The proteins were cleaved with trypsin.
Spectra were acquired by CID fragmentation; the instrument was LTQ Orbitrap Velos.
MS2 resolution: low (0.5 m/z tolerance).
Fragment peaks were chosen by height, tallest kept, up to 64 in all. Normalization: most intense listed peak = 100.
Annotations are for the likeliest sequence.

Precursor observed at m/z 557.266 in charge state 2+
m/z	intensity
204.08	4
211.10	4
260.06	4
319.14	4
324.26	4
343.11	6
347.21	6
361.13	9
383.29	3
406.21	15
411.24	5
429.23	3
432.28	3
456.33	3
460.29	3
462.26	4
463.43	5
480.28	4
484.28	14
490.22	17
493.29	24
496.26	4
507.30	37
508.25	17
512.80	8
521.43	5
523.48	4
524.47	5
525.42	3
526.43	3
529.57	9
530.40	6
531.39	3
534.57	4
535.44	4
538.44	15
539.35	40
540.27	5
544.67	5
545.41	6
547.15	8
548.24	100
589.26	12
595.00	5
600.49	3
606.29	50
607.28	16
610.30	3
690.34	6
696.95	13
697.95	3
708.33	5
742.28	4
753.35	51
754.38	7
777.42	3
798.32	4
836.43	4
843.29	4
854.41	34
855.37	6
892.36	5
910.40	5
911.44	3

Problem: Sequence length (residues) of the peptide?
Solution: Residues: 11.

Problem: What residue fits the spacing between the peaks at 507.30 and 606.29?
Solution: Subtraction gives 98.99, which matches the residue mass of valine (V) (99.07).

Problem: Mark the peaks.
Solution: 204.08 y2, 260.06 b3, 319.14 y3, 343.11 b4-H2O, 361.13 b4, 406.21 y4, 484.28 y9-H2O(2+), 490.22 b5-H2O or y5-NH3, 493.29 y9(2+), 507.30 y5, 508.25 b5, 548.24 prec-H2O(2+), 589.26 b6-H2O or y6-NH3, 606.29 y6, 607.28 b6, 690.34 b7-H2O, 708.33 b7, 753.35 y7, 754.38 y7 isotope, 777.42 b8-H2O, 836.43 y8-H2O, 854.41 y8, 855.37 y8 isotope, 892.36 b9-H2O, 910.40 b9, 911.44 b9 isotope

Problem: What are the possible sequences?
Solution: AGMTFVTSDGK
Match confidence: 99%

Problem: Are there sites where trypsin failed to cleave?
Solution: Zero missed sites.

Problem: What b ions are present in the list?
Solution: b3, b4, b5, b6, b7 and b9.

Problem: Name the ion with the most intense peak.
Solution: The ion prec-H2O(2+) accounts for m/z 548.24: the whole peptide after loss of water.